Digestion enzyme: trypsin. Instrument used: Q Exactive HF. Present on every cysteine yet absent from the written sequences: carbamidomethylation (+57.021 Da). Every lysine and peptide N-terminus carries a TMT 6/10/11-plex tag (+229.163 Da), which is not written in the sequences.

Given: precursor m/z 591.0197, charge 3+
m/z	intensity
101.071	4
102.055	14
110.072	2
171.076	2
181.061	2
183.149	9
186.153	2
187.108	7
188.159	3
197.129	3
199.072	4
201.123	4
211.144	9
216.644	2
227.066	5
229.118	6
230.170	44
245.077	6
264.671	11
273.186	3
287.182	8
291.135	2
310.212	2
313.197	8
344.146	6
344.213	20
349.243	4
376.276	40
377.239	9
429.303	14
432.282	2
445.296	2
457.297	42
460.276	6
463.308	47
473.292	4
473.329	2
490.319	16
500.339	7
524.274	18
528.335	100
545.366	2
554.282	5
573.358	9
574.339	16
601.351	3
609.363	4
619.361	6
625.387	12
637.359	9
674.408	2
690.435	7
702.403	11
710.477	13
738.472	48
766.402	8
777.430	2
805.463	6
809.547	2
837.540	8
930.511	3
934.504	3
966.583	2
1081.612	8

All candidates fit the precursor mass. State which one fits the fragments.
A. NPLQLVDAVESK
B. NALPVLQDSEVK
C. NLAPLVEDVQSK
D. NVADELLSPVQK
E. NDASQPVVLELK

Option C. b and y ions that find a matching peak: 3 for A, 6 for B, 13 for C, 2 for D and 2 for E.

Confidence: 0.99
What each peak is: b3 528.335; b5 738.472; y2 463.308; tag ion 230.170; b2 457.297; y1 376.276; b1 344.213; y3-NH3 574.339; immonium E 102.055; a2 429.303; a5 710.477; b4 625.387; internal PL 211.144; internal PL-CO 183.149; y3-H2O 573.358; y3-H2O++ 287.182; b8 1081.612; b6 837.540; y4 690.435; a3 500.339; internal VED 344.146; internal ED 245.077; y5 805.463; internal VE 229.118; internal ED-H2O 227.066; internal PLVED 554.282; internal VE-CO 201.123; immonium Q 101.071; y6 934.504; b7 966.583; a6 809.547; internal PLV 310.212; y2-H2O 445.296
Looks chimeric with: FM[Oxidation]IELDGTENK (3+, m/z 590.99): y2 490.319; b2 524.274; y3 619.361; b3 637.359; b4 766.402; y5 777.430